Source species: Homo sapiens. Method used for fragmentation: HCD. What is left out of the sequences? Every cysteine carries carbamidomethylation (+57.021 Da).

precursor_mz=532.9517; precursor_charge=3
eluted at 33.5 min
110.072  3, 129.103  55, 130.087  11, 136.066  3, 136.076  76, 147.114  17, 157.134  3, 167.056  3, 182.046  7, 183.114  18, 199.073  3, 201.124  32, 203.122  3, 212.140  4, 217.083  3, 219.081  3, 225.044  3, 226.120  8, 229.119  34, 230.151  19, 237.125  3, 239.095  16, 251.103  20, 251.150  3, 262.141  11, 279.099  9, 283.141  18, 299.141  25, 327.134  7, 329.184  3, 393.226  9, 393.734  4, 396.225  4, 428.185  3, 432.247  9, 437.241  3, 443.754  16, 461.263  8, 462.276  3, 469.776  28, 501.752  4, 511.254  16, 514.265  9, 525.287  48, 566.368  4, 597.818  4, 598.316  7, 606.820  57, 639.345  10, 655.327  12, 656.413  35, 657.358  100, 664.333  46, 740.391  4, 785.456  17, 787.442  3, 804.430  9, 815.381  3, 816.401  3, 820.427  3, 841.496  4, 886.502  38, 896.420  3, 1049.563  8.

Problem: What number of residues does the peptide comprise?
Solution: It contains 13 residues.

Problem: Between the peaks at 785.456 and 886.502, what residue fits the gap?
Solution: Gap 101.046: threonine (T), residue mass 101.048.

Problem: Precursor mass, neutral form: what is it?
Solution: The neutral mass is 1595.833 Da, from (m/z − 1.00728) × 3.

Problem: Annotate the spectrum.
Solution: y(6) = 657.36 | immonium Y = 136.08 | y(10)++ = 606.82 | y(1)-H2O = 129.10 | y(9)++ = 525.29 | y(11)++ = 664.33 | y(8) = 886.50 | internal-LD = 229.12 | internal-LD-CO = 201.12 | internal-YY-CO = 299.14 | internal-DY-CO = 251.10 | internal-TK = 230.15 | internal-PQG = 283.14 | y(7) = 785.46 | y(1) = 147.11 | y(8)++ = 443.75 | internal-PQGLD = 511.25 | y(11)-H2O++ = 655.33 | y(1)-NH3 = 130.09 | y(2) = 262.14 | y(6)-H2O = 639.35 | internal-DY = 279.10 | y(4) = 432.25 | y(9) = 1049.56 | internal-PQ = 226.12 | internal-YY = 327.13 | internal-TK-H2O = 212.14 | internal-PQGL = 396.23 | y(10)-H2O++ = 597.82 | y(6)++ = 329.18 | internal-YYT = 428.19

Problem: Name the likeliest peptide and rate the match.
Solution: RLDYYTKPQGLDK
Probability correct: 0.99
Competing matches: none found

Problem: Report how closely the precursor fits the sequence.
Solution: Against the calculated m/z of 532.9509, the error is +1.6 ppm.

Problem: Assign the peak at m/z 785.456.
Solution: m/z 785.456 is y(7): the last 7 residues (KPQGLDK), charge 1+.

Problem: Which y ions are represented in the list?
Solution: y1, y2, y4, y6, y7, y8, y9, y10 and y11.